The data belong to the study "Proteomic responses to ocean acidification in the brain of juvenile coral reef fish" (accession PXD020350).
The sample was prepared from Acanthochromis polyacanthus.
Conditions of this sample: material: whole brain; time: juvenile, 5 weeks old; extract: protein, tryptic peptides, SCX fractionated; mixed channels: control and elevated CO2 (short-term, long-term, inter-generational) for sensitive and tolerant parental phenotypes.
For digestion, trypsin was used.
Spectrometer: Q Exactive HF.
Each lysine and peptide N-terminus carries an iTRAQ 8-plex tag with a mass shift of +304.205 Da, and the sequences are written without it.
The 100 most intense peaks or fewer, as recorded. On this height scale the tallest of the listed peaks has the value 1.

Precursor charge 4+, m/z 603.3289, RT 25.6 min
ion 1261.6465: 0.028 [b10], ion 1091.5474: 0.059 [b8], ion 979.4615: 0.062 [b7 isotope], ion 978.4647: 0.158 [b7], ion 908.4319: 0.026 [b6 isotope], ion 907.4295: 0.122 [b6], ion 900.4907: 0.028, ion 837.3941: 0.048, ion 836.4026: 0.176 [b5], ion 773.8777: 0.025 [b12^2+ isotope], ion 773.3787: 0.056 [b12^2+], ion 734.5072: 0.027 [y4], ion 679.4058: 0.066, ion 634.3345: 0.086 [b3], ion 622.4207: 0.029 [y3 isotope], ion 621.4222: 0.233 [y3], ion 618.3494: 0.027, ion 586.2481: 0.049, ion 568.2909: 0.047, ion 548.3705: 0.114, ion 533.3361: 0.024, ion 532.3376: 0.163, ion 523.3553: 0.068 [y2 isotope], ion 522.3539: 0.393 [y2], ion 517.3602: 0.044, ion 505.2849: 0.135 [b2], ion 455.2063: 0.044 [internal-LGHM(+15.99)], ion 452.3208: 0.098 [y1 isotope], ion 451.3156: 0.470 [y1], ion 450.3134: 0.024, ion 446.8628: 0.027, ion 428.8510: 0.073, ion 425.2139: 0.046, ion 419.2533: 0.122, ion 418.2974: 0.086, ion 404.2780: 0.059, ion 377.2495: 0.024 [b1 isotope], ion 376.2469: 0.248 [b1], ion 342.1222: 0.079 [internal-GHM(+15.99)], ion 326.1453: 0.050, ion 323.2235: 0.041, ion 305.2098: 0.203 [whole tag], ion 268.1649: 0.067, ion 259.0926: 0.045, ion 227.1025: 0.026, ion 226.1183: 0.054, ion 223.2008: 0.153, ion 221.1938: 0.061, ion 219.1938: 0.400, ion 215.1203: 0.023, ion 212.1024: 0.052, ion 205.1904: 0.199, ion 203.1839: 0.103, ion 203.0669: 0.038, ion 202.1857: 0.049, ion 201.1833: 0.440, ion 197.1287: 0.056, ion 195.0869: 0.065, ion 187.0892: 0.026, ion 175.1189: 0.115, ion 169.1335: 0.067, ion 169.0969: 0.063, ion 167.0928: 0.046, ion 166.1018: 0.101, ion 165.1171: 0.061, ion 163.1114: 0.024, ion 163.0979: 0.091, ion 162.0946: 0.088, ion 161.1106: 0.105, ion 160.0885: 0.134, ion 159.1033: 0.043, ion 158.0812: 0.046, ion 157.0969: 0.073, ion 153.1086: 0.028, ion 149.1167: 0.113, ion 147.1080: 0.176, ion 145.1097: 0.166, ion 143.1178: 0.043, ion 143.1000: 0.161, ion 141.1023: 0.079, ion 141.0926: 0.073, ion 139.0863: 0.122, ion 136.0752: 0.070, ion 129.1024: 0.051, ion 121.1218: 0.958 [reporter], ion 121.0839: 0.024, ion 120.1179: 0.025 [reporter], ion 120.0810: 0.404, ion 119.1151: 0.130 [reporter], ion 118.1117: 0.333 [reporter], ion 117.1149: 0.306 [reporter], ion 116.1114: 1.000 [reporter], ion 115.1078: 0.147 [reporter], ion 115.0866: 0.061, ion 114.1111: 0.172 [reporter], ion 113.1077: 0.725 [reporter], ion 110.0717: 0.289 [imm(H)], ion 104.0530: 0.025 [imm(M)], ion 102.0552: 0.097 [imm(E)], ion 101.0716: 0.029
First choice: AEESDAALLGHM(+15.99)MIVAK
Probability correct: 0.98
Alternatives: n/a
Elemental formula: C90[13C]14H176N26[15N]2O32S2 | Share of listed intensity explained: 56% | Stretches of unproven order: S4-D5, L9-G10, H11-M12